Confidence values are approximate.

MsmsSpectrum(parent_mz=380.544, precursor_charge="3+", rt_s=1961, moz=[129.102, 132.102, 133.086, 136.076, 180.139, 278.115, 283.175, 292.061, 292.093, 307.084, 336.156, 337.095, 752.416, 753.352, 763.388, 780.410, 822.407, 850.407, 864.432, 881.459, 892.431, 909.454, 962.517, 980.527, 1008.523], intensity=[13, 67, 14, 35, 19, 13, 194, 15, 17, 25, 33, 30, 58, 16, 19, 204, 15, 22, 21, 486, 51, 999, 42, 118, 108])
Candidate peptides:
1. RPRPSGEEVL (prob. 0.90)
Calculated monoisotopic mass: 1138.6095 Da | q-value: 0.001 | Neutral mass: 1138.610 Da
What each peak is:
132.102 → y1
752.416 → a7
763.388 → b7-NH3
780.410 → b7
881.459 → a8
892.431 → b8-NH3
909.454 → b8
980.527 → a9
1008.523 → b9

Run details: The biological source of the sample is Homo sapiens. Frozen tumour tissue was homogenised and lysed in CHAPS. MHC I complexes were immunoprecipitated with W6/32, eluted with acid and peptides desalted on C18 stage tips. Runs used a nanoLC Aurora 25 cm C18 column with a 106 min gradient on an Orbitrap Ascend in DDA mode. Sample conditions: material: primary tumor tissue (colon); clinical group: colorectal adenocarcinoma; extract: HLA class I peptides (W6/32 immunoprecipitation). The samples were not digested with a protease. Instrument: Orbitrap Ascend.